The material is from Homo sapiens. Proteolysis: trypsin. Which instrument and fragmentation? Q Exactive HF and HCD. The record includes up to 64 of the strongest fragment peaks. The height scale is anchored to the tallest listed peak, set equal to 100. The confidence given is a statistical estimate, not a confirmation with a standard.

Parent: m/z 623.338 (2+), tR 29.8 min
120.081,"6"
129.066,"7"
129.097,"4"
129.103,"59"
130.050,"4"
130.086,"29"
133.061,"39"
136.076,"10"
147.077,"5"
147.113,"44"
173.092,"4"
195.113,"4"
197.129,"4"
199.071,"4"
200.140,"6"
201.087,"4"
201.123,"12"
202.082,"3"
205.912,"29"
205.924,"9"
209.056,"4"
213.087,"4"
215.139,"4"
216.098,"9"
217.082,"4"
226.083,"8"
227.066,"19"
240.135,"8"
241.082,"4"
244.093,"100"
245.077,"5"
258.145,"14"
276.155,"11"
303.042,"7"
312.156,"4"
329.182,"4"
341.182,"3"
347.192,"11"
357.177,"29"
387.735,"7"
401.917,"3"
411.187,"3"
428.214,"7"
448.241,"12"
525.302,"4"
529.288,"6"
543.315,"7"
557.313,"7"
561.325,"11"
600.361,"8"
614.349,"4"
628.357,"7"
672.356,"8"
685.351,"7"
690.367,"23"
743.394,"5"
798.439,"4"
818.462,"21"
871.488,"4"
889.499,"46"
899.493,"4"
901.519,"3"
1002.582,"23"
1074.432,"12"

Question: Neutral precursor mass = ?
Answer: The value is 1244.661 Da, the product of (m/z − 1.00728) and 2.

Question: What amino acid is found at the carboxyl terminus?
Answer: It is lysine (K).

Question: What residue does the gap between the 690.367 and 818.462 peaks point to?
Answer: They sit 128.095 apart, and that matches lysine (K) (residue mass 128.095).

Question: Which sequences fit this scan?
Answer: DQLAKELTAEK
Match probability: 0.99

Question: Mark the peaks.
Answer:
147.11	y1 +K
276.16	y2 +E
347.19	y3 +A
448.24	y4 +T
561.33	y5 +L
690.37	y6 +E
818.46	y7 +K
889.50	y8 +A
1002.58	y9 +L
244.09	b2 +DQ
357.18	b3 +L
428.21	b4 +A
685.35	b6 +KE
798.44	b7 +L
129.10	y1-18
130.09	y1-17
258.15	y2-18
543.32	y5-18
672.36	y6-18
871.49	y8-18
557.31	y10-17^2
226.08	b2-18
227.07	b2-17
411.19	b4-17
216.10	a2
329.18	a3
173.09	TA internal
197.13	LT-18 internal
200.14	AK internal
201.09	AE internal
215.14	LT internal

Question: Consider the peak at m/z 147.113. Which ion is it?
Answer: m/z 147.113 is identified as y1, representing the last residue (K), charge 1+.